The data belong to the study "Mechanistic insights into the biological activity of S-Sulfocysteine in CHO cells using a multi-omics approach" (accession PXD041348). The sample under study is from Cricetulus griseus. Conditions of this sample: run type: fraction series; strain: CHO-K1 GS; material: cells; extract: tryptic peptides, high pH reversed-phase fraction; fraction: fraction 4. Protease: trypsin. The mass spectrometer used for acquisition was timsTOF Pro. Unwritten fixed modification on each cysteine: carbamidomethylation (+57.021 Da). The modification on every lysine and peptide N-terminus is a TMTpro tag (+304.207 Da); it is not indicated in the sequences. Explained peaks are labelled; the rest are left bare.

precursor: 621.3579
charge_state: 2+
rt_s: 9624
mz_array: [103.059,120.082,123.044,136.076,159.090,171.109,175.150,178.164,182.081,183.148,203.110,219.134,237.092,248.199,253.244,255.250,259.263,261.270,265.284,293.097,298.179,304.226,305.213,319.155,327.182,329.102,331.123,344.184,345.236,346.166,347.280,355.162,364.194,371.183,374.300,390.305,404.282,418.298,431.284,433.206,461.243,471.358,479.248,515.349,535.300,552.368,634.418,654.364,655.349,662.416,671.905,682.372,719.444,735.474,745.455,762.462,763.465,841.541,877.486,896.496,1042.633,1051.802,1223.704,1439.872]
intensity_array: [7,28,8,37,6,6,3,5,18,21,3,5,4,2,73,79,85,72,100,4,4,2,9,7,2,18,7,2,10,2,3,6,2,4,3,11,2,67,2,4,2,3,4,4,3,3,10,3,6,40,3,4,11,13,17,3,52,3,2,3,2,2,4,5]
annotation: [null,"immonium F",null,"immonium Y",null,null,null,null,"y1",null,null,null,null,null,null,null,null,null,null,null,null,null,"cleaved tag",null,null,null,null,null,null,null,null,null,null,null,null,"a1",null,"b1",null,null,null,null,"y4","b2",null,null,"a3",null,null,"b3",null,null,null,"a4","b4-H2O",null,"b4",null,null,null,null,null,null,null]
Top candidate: LPFTPLSY
Posterior probability: 0.95
Could also be: none
Chemical formula: C55[13C]7H93N9[15N]2O15 | Monoisotopic mass: 1240.7028 Da | Precursor error: -1.3 ppm | Intensity explained: 33% | Bonds covered: 5 of 7 | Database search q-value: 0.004 | Precursor neutral mass: 1240.701 Da